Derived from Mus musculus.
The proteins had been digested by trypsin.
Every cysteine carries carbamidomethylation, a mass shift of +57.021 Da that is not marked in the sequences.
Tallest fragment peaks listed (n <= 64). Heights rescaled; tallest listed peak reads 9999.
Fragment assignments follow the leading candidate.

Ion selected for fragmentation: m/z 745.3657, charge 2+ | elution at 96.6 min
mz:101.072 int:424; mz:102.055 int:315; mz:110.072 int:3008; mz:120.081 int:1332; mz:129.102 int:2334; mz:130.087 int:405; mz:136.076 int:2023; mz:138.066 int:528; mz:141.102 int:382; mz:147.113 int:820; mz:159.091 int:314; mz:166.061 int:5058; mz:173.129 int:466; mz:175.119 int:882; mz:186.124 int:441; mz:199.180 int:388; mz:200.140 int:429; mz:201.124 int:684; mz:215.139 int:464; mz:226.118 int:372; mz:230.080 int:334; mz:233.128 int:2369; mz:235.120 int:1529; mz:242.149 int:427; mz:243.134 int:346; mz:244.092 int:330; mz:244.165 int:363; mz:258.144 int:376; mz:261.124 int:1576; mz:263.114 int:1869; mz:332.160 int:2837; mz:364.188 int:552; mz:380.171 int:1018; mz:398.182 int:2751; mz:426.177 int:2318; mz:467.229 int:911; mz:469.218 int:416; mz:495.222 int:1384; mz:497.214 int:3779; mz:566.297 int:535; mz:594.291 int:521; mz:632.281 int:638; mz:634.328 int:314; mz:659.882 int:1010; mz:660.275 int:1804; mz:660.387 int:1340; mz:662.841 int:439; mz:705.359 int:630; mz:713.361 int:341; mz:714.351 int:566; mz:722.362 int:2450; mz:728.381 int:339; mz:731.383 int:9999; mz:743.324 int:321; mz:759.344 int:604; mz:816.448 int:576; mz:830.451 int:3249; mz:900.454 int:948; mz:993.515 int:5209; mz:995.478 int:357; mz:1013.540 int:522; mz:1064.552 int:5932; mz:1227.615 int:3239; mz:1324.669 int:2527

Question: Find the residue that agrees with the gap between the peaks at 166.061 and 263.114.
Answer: Gap 97.053: proline (P), residue mass 97.053.

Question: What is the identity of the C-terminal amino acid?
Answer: Residue: arginine (R).

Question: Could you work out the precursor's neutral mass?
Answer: The value is 1488.717 Da, the product of (m/z − 1.00728) and 2.

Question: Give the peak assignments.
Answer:
- y7, 731.383
- y10, 1064.552
- y9, 993.515
- b1, 166.061
- b4, 497.214
- y8, 830.451
- y11, 1227.615
- imm(H), 110.072
- internal PYA, 332.160
- a3, 398.182
- y12, 1324.669
- internal PY-CO, 233.128
- b3, 426.177
- imm(Y), 136.076
- b2, 263.114
- b5, 660.275
- internal PY, 261.124
- a2, 235.120
- internal PYAY, 495.222
- imm(F), 120.081
- y1, 175.119
- a5, 632.281
- b6, 759.344
- y7-NH3, 714.351
- a1, 138.066
- internal PYAYV, 594.291
- y12²⁺, 662.841
- a4, 469.218
- internal AGP, 226.118
- y6, 634.328

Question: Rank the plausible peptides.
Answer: (fo)-HPYAYVPFSAGPR (prob. 0.90)